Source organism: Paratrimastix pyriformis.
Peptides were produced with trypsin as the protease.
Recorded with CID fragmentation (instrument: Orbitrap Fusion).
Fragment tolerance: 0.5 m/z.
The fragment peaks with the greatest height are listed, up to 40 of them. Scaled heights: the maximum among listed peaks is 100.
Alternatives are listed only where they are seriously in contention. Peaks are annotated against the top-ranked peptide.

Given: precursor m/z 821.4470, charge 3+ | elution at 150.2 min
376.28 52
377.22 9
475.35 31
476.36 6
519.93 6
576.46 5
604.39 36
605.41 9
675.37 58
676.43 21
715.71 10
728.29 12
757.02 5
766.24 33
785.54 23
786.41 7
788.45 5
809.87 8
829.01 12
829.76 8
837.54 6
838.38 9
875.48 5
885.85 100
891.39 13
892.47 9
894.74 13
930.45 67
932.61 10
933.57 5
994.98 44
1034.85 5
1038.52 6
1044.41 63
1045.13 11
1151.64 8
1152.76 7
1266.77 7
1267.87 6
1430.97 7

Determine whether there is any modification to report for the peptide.
Yes. Mods: a TMT 6/10/11-plex tag on the N-terminus and a TMT 6/10/11-plex tag on K18.

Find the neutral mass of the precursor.
2461.319 Da, the result of (m/z minus 1.00728) times 3.

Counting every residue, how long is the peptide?
Residues: 18.

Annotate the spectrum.
y1 +K(+229.16) 376.28
y2 +V 475.35
y3 +E 604.39
y4 +A 675.37
y5 +L 788.45
y6 +S 875.48
y7 +G 932.61
b5 728.29
b6 +Y 891.39
b7 +F 1038.52
b7 2+ 519.93
b8 +L 1151.64
b8 2+ 576.46
b9 +D 1266.77
b10 2+ +Y 715.71
b11 2+ +T 766.24
b13 2+ +GS 838.38
b14 2+ +L 894.74
b15 2+ +A 930.45
b16 2+ +E 994.98
b17 2+ +V 1044.41
b11-H2O 2+ 757.02
b12-H2O 2+ 785.54
b13-H2O 2+ 829.01
y1 isotope 377.22
y2 isotope 476.36
y3 isotope 605.41
y4 isotope 676.43
b6 isotope 892.47
y7 isotope 933.57
b8 isotope 1152.76
b9 isotope 1267.87

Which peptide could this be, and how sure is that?
- (+229.16)-EQAGLYFLDYTGSLAEVK(+229.16)	very strong

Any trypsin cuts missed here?
Missed sites: 0.

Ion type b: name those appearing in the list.
b5, b6, b7, b8, b9, b10, b11, b13, b14, b15, b16 and b17.

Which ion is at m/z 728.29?
m/z 728.29 represents b5, namely the first 5 residues (EQAGL), charge 1+.